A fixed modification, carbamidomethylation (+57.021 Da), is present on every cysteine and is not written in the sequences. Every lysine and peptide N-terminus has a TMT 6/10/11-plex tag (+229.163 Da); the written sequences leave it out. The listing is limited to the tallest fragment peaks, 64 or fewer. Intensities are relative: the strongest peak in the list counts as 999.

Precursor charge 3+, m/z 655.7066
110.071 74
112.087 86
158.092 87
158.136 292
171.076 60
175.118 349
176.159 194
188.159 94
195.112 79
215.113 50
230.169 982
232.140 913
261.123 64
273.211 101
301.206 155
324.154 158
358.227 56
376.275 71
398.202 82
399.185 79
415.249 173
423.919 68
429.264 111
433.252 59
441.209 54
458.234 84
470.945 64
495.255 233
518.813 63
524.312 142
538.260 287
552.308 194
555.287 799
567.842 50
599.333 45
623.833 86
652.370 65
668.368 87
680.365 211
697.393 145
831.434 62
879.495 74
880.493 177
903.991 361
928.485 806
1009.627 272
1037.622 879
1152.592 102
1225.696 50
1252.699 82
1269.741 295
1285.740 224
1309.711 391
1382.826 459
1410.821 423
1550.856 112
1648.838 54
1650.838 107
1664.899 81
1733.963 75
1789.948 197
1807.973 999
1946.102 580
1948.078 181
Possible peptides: {"ANHQKPYIPPEGR": 0.99}
Chemical formula: C83[13C]8H143N23[15N]2O23; Calculated mass: 1964.0998 Da; Error: -0.9 ppm; Matched intensity: 61%; Taxon: Nematostella vectensis; Order taken from the database: P10-E11
Peaks accounted for: 230.169 is intact tag, 232.140 is y2, 1037.622 is b5, 928.485 is y8, 555.287 is y5, 1382.826 is a8, 1410.821 is b8, 175.118 is y1, 538.260 is y5-NH3, 1009.627 is a5, 1285.740 is y9, 680.365 is b4, 552.308 is b3, 415.249 is b2, 324.154 is PPE internal, 301.206 is b1, 524.312 is a3, 1550.856 is y11, 273.211 is a1, 158.092 is y1-NH3, 668.368 is y6, 112.087 is imm. R-NH3, 458.234 is y4, 1664.899 is y12, 195.112 is PP internal, 1733.963 is b11, 110.071 is imm. H, 652.370 is a4, 261.123 is PY internal, 831.434 is y7, 441.209 is y4-NH3, 567.842 is b6^2+, 215.113 is y2-NH3

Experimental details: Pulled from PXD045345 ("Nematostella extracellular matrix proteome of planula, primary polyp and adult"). The sample analysed here came from Nematostella vectensis. Digestion enzyme: trypsin. MS/MS acquired on Q Exactive.